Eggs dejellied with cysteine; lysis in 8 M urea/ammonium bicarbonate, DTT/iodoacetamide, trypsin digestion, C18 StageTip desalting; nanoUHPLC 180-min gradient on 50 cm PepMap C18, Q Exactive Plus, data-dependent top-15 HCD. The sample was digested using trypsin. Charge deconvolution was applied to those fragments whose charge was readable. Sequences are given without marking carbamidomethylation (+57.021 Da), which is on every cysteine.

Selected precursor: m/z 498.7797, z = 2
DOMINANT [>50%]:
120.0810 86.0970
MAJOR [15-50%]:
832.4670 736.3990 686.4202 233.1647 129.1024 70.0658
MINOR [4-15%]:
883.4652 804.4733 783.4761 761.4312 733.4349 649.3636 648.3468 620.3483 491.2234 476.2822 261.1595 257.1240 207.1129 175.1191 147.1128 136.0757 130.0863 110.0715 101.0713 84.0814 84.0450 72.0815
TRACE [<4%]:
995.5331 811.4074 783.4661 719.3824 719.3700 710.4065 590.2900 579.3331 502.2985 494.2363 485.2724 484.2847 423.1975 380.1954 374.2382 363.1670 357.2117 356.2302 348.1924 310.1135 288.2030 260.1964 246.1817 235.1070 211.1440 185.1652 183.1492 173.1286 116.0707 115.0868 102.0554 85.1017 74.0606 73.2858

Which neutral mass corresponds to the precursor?
The calculation (m/z − 1.00728) × 2 returns 995.545 Da.

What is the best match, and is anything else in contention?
{"LFSFQQVK": 0.99}

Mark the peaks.
72.08 is imm. V; 84.05 is imm. Q-NH3; 84.08 is imm. K-NH3; 86.10 is imm. L/I; 101.07 is imm. Q; 120.08 is imm. F; 129.10 is y1-H2O+; 130.09 is y1-NH3+; 147.11 is y1+; 207.11 is internal-FS-CO; 233.16 is a2+; 235.11 is internal-FS; 246.18 is y2+; 257.12 is internal-QQ; 261.16 is b2+; 348.19 is b3+; 356.23 is y3-H2O+; 357.21 is y3-NH3+; 363.17 is internal-SFQ; 374.24 is y3+; 484.28 is y4-H2O+; 485.27 is y4-NH3+; 491.22 is internal-SFQQ; 502.30 is y4+; 649.36 is y5+; 719.37 is y6-NH3+; 736.40 is y6+; 883.47 is y7+

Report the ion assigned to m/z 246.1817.
Peak m/z 246.1817 -> y2+: the last 2 residues (VK), charge 1+.

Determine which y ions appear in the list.
y1, y2, y3, y4, y5, y6 and y7.

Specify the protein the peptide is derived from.
Long-chain-fatty-acid--CoA ligase (NEMVEDRAFT_v1g239941, A7RQC0), residues 604 to 611.